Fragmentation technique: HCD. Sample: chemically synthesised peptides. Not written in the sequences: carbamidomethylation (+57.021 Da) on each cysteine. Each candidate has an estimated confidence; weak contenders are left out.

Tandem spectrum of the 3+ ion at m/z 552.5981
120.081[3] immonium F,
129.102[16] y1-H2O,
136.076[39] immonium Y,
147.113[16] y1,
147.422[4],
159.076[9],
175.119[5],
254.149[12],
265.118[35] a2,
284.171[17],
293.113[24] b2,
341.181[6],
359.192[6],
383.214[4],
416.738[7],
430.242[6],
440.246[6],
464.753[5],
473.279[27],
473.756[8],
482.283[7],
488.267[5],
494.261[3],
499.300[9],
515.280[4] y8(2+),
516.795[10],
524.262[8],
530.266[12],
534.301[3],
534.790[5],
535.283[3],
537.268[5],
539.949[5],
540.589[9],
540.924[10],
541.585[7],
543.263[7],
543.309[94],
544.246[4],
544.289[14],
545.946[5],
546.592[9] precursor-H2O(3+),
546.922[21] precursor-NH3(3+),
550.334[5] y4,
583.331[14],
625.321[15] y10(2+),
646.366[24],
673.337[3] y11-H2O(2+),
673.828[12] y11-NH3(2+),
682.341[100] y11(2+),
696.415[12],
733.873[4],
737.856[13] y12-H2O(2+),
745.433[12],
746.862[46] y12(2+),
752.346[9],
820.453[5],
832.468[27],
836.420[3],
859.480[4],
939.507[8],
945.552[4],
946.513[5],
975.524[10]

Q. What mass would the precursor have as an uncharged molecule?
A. It comes to 1654.772 Da, via (m/z − 1.00728) × 3.

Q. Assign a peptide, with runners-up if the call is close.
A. YENYGHDNLQFKK
Confidence: 99%
Could also be: none in contention

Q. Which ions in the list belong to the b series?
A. b2.

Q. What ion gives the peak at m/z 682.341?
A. The peak at m/z 682.341 is assigned to y11(2+), which represents the last 11 residues (NYGHDNLQFKK), charge 2+.

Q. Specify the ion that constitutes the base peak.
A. Peak m/z 682.341 -> y11(2+): the last 11 residues (NYGHDNLQFKK), charge 2+.

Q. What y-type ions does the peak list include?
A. y1, y4, y8, y10, y11 and y12.